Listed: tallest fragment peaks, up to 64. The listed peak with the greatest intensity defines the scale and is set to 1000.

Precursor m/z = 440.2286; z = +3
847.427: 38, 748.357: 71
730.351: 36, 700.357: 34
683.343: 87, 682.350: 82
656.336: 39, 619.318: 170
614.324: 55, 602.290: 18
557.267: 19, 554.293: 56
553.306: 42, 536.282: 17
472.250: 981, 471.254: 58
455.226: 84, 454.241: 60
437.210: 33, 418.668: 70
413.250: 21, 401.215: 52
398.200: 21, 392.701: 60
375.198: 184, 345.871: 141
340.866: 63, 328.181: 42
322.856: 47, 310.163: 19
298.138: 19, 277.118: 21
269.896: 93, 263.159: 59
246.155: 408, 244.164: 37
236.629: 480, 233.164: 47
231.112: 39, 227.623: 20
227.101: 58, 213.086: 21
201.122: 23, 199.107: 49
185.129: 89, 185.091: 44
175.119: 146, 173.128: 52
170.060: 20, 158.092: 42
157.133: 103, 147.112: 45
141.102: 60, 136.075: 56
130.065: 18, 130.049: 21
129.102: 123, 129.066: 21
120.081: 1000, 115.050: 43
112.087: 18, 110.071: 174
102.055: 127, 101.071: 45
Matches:
1. QTK[GG]VEFPEAR (prob. 99%)
Monoisotopic mass: 1317.6677 Da; Precursor error: -2.8 ppm; Share of listed intensity explained: 70%; Backbone bonds with an ion: 7 of 9; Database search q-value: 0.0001; Observed mass: 1317.664 Da; Residues whose order the peaks leave open: Q1-K3
Assigned peaks: y1 = 175.12, y2 = 246.16, y3 = 375.20, y5 = 619.32, y5++ = 310.16, y6 = 748.36, b3 = 472.25, b3++ = 236.63, b5 = 700.36, b6 = 847.43, y1-NH3 = 158.09, y5-NH3 = 602.29, y6-H2O = 730.35, y8-H2O++ = 536.28, b2-NH3 = 213.09, b3-H2O = 454.24, b3-NH3 = 455.23, b3-H2O++ = 227.62, b4-H2O = 553.31, b4-NH3 = 554.29, b5-H2O = 682.35, a1 = 101.07, int PE-CO = 199.11, int PE = 227.10, int EF = 277.12, int PEA = 298.14, int K[GG]VE = 471.25, imm E = 102.06, imm R-NH3 = 112.09, imm F = 120.08

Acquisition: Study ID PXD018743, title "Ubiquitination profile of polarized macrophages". The biological material was derived from Mus musculus. Experimental condition: material: macrophages; treatment: lipopolysaccharide; extract: K-ε-GG ubiquitin remnant peptide enrichment. The proteins underwent trypsin digestion. Instrument and fragmentation method: Q Exactive, HCD.